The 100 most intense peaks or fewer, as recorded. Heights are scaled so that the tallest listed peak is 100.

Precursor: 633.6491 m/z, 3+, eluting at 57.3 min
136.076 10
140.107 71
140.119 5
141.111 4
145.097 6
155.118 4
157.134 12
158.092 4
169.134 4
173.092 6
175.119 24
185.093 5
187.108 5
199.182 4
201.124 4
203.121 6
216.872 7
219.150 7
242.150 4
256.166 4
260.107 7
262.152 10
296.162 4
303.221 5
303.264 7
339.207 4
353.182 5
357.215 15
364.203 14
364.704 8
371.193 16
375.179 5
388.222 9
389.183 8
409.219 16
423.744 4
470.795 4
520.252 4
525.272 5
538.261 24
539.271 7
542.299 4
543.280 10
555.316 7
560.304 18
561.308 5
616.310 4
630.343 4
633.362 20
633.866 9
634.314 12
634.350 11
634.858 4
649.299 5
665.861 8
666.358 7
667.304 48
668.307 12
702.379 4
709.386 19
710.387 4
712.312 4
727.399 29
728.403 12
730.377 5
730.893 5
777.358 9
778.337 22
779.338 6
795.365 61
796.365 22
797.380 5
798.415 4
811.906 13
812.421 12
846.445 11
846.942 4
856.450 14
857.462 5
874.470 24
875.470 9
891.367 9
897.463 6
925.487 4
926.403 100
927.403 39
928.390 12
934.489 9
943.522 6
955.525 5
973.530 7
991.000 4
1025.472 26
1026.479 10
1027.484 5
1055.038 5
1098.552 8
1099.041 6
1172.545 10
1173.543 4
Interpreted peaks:
926.403,y7
795.365,y6
667.304,y5
927.403,y7 13C
727.399,b6
1025.472,y8
538.261,y4
874.470,b7
175.119,y1
796.365,y6 13C
778.337,y6-NH3
709.386,b6-H2O
560.304,internal EK(prop)FV
409.219,y3
371.193,internal K(prop)GE
357.215,b3
364.203,b6^2
856.450,b7-H2O
668.307,y5 13C
728.403,b6 13C
262.152,y2
1026.479,y8 13C
1172.545,y9
543.280,b5
875.470,b7 13C
777.358,y6-H2O
364.704,b6^2 13C
389.183,y6-H2O^2
973.530,b8
260.107,internal MQ
555.316,internal K(prop)GEK(prop)
173.092,b2
145.097,a2
779.338,y6-NH3 13C
525.272,b5-H2O
561.308,internal EK(prop)FV 13C
353.182,internal K(prop)GE-H2O
955.525,b8-H2O
649.299,y5-H2O
1027.484,y8 13C2
710.387,b6-H2O 13C
520.252,y4-H2O
158.092,y1-NH3
256.166,internal AK(prop)
339.207,b3-H2O
1173.543,y9 13C
242.150,internal K(prop)G
Rank 1: TAK(prop)GEK(prop)FVMQEEFSR - 0.90
PTMs: propionylation on K3 and propionylation on K6
Elemental formula: C84H131N21O27S
Error: +0.6 ppm
Explained intensity: 64%
Bonds covered: 12 of 14
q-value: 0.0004
Protein: Protein disulfide-isomerase A3 (PDIA3, P30101)
Measured neutral mass: 1897.925 Da
Stretches of unproven order: T1-A2, G4-E5

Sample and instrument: Derived from Homo sapiens. The sample: strain: U2OS; material: cells (histone gel bands from total extract). Digested with trypsin. The peptide ions were fragmented by HCD; the mass spectrometer was Q Exactive HF.